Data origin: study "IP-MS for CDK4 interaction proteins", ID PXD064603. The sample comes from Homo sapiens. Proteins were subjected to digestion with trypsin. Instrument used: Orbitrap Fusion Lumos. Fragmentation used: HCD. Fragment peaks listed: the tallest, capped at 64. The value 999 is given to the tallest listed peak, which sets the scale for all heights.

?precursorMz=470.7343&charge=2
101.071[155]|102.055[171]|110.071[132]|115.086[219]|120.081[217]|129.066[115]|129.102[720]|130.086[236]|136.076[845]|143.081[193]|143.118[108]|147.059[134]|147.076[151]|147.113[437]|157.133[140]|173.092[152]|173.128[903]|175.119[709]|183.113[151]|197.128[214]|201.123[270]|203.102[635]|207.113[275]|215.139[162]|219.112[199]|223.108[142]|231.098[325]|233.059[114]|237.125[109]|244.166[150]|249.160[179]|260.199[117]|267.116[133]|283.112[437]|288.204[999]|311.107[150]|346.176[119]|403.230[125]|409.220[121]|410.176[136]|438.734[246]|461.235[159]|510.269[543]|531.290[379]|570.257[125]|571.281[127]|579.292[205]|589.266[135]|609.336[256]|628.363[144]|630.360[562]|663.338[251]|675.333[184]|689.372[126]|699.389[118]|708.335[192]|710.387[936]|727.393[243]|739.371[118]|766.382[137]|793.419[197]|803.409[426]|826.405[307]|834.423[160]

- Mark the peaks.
  288.204 -> y2+, 136.076 -> imm Y, 175.119 -> y1+, 630.360 -> y5+, 283.112 -> a2+, 531.290 -> y4+, 438.734 -> precursor-CH4SO++, 793.419 -> y6+, 101.071 -> imm Q, 311.107 -> b2+, 410.176 -> b3+, 589.266 -> b5-CH4SO+, 403.230 -> y3+, 346.176 -> b3-CH4SO+

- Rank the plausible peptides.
  M(+15.99)YVQDLR, good

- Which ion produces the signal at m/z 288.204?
  The peak at m/z 288.204 belongs to y2+, i.e. the last 2 residues (LR), charge 1+.

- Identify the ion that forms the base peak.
  m/z 288.204 corresponds to y2+, i.e. the last 2 residues (LR), charge 1+.

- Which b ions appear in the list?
  b2 and b3.